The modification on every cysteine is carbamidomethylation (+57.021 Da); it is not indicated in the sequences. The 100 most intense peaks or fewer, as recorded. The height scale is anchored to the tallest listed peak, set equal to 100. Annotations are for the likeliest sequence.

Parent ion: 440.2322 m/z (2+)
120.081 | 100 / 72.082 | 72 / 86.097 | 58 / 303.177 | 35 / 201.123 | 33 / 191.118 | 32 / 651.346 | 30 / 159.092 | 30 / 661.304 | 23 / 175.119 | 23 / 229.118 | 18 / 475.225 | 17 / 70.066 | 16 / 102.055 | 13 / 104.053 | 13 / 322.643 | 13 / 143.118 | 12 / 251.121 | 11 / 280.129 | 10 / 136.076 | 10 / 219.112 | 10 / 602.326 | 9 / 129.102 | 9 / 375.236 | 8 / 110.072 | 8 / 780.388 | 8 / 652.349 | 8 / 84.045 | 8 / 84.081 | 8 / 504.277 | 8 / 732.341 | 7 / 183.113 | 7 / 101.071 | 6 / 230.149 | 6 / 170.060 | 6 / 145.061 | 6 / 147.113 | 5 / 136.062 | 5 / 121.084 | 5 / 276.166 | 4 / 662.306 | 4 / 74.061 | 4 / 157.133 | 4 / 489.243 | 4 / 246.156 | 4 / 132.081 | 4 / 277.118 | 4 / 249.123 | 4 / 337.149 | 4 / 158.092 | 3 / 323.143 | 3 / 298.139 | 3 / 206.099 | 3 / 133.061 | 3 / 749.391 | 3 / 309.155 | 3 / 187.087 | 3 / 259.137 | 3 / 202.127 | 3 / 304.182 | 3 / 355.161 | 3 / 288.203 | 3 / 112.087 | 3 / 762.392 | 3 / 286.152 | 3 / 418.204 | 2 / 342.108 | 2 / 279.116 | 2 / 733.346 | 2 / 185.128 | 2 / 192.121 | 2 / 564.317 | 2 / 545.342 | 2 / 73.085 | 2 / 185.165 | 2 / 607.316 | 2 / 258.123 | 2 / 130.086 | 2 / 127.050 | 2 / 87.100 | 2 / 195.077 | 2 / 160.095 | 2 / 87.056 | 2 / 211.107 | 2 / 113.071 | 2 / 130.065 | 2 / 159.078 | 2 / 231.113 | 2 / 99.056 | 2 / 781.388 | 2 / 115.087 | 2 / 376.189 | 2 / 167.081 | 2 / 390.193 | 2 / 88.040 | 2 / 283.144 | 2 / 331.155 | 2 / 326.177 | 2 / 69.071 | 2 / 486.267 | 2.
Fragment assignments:
| m/z | ion |
|---|---|
| 175.119 | y1 |
| 276.166 | y2 |
| 375.236 | y3 |
| 504.277 | y4 |
| 651.346 | y5 |
| 326.177 | y5++ |
| 780.388 | y6 |
| 229.118 | b2 |
| 376.189 | b3 |
| 158.092 | y1-NH3 |
| 259.137 | y2-NH3 |
| 486.267 | y4-H2O |
| 211.107 | b2-H2O |
| 201.123 | a2 |
| 72.082 | immonium V |
| 74.061 | immonium T |
| 84.045 | immonium E-H2O |
| 102.055 | immonium E |
| 112.087 | immonium R-NH3 |
| 120.081 | immonium F |
| 73.085 | immonium V 13C |
| 121.084 | immonium F 13C |
| 202.127 | a2 13C |
| 652.349 | y5 13C |
| 781.388 | y6 13C |
Candidates:
* VEFEVTR, 0.99
Chemical formula: C39H62N10O13
Share of listed intensity explained: 43%
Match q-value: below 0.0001
Order not fixed by the main ion series: none
Probable co-eluting peptide: FAWGDQR (2+), giving b2 219.112, y2 303.177, y3 418.204, y4 475.225, y5 661.304, y6 732.341

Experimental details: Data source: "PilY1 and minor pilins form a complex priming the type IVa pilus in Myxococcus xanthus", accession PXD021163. Sample organism: Myxococcus xanthus DK 1622. Sample conditions: strain: DK1622 derivative. The digest was prepared with trypsin. Instrument for these spectra: Q Exactive.